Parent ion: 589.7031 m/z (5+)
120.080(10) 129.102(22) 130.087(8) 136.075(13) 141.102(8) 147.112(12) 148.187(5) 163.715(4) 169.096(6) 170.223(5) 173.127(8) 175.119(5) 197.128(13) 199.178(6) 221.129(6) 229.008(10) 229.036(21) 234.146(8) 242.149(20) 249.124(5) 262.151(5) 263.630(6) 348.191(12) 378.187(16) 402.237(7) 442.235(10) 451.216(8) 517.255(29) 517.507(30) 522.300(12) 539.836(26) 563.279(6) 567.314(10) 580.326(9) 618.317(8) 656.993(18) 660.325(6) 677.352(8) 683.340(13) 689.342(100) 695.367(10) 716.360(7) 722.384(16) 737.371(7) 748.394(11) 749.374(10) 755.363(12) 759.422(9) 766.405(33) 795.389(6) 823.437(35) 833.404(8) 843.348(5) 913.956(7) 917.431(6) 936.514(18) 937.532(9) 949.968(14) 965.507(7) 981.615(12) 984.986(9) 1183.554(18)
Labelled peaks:
  147.11 y1 +K
  234.15 y2 +S
  402.24 y4 +PA
  618.32 y6 +ES
  755.36 y7 +H
  378.19 y7²⁺
  442.24 y8²⁺ +K
  913.96 y16²⁺
  984.99 y18²⁺ +AA
  656.99 y18³⁺
  689.34 y19³⁺ +P
  567.31 b5
  695.37 b6 +Q
  766.41 b7 +A
  129.10 y1-H2O
  130.09 y1-NH3
  737.37 y7-H2O
  451.22 b4-NH3
  677.35 b6-H2O
  748.39 b7-H2O
  749.37 b7-NH3
  965.51 b18-NH3²⁺
What it could be:
1. QPLEVQALPAALDRVESEDKHESPASK | 90%
PTMs: none
Chemical formula: C126H206N36O45
Matched intensity: 42%
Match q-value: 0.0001
Precursor neutral mass: 2943.479 Da

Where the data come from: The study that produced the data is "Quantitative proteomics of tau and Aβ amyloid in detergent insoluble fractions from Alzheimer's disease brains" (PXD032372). The material is from Homo sapiens. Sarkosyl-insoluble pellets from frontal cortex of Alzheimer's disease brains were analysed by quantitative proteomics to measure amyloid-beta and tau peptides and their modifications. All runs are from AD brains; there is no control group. The peptides result from digestion with trypsin. Peptides were fragmented with HCD and the spectra were recorded on Orbitrap Eclipse.